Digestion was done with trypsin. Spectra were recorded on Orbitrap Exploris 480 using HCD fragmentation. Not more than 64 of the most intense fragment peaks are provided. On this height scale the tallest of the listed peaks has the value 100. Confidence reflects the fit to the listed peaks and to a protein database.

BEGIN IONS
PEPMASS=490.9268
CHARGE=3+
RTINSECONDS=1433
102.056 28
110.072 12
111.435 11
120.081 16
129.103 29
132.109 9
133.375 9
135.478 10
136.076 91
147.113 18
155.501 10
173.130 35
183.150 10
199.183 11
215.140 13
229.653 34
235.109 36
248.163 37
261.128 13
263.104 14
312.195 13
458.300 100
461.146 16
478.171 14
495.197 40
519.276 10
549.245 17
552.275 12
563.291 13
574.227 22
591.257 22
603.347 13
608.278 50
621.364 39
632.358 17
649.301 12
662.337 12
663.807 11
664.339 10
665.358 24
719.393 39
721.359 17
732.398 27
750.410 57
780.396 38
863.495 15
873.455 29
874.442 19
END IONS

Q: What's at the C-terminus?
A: Lysine, symbol K.

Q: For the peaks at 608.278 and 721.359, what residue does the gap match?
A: Gap: 113.081 | Match: leucine or isoleucine (L/I) | Residue mass: 113.084

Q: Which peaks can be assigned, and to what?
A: y4 (458.300) | imm(Y) (136.076) | y6 (750.410) | b6 (608.278) | b5 (495.197) | y5 (621.364) | y2 (248.163) | y4^2+ (229.653) | y1-18 (129.103) | imm(E) (102.056) | y6-18 (732.398) | b6-17 (591.257) | y1 (147.113) | b7 (721.359) | y7 (863.495) | b5-17 (478.171) | int(LT) (215.140) | y5-18 (603.347) | int(PLT) (312.195) | imm(H) (110.072)

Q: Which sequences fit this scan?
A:
* NGAHDIIEYPLTK | 99%

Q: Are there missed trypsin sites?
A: There are none.